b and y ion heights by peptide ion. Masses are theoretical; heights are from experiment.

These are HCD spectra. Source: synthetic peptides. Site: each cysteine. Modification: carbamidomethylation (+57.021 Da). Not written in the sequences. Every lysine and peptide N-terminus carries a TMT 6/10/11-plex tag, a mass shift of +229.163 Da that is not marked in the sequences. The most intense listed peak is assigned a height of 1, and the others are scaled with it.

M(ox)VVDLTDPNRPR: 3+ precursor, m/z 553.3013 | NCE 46
-----
(175.119 0.150) [y(1)],
(214.640 0.010) [y(3)(2+)],
(271.662 0.030) [y(4)(2+)],
(272.172 0.180) [y(2)],
(320.188 1.000) [y(5)(2+)],
(377.206 0.060) [b(1)],
(377.701 0.020) [y(6)(2+)],
(428.273 0.010) [y(3)],
(476.274 0.050) [b(2)],
(484.767 0.060) [y(8)(2+)],
(542.316 0.040) [y(4)],
(575.342 0.010) [b(3)],
(639.369 0.150) [y(5)],
(641.349 0.010) [y(11)(2+)],
(690.369 0.050) [b(4)]
-----

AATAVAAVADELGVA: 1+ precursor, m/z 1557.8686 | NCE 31
-----
(301.207 0.120) [b(1)],
(372.244 0.150) [b(2)],
(473.292 0.220) [b(3)],
(544.329 0.550) [b(4)],
(643.398 0.780) [b(5)],
(714.435 0.790) [b(6)],
(785.472 1.000) [b(7)],
(884.540 0.690) [b(8)],
(955.577 0.240) [b(9)],
(1070.604 0.350) [b(10)],
(1199.647 0.320) [b(11)],
(1312.731 0.160) [b(12)],
(1369.752 0.180) [b(13)],
(1468.821 0.100) [b(14)]
-----

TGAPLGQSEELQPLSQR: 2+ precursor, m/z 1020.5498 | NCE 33
-----
(175.119 0.270) [y(1)],
(303.178 0.060) [y(2)],
(331.218 0.290) [b(1)],
(388.239 0.580) [b(2)],
(390.210 0.130) [y(3)],
(459.276 1.000) [b(3)],
(503.294 0.020) [y(4)],
(556.329 0.100) [b(4)],
(600.346 0.530) [y(5)],
(669.413 0.250) [b(5)],
(726.435 0.120) [b(6)],
(728.405 0.130) [y(6)],
(791.415 0.040) [y(14)(2+)],
(841.489 0.290) [y(7)],
(854.493 0.180) [b(7)],
(941.525 0.070) [b(8)],
(970.532 0.200) [y(8)],
(1070.568 0.130) [b(9)],
(1099.574 0.080) [y(9)],
(1186.606 0.190) [y(10)],
(1199.611 0.260) [b(10)],
(1312.695 0.140) [b(11)],
(1314.665 0.080) [y(11)],
(1371.686 0.330) [y(12)],
(1440.753 0.190) [b(12)],
(1484.770 0.100) [y(13)],
(1537.806 0.010) [b(13)],
(1581.823 0.660) [y(14)],
(1650.890 0.020) [b(14)],
(1652.860 0.070) [y(15)],
(1709.882 0.180) [y(16)],
(1865.981 0.060) [b(16)]
-----

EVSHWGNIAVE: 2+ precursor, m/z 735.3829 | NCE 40
-----
(148.060 0.040) [y(1)],
(247.129 0.030) [y(2)],
(359.213 0.100) [b(1)],
(434.729 0.230) [b(5)(2+)],
(458.281 0.130) [b(2)],
(463.240 0.660) [b(6)(2+)],
(520.262 1.000) [b(7)(2+)],
(545.313 0.360) [b(3)],
(576.804 0.150) [b(8)(2+)],
(612.322 0.050) [b(9)(2+)],
(682.372 0.550) [b(4)],
(868.451 0.020) [b(5)],
(925.473 0.010) [b(6)],
(1039.516 0.020) [b(7)]
-----

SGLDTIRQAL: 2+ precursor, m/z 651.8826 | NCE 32
-----
(132.102 0.050) [y(1)],
(203.139 0.060) [y(2)],
(317.202 0.140) [b(1)],
(331.198 0.040) [y(3)],
(374.224 0.060) [b(2)],
(465.274 0.010) [y(8)(2+)],
(486.787 0.600) [b(7)(2+)],
(487.299 0.300) [y(4)],
(550.817 0.190) [b(8)(2+)],
(586.335 0.270) [b(9)(2+)],
(600.383 0.050) [y(5)],
(602.335 1.000) [b(4)],
(701.430 0.880) [y(6)],
(703.382 0.370) [b(5)],
(816.466 0.320) [b(6)],
(929.541 0.040) [y(8)],
(972.568 0.030) [b(7)],
(986.563 0.160) [y(9)]
-----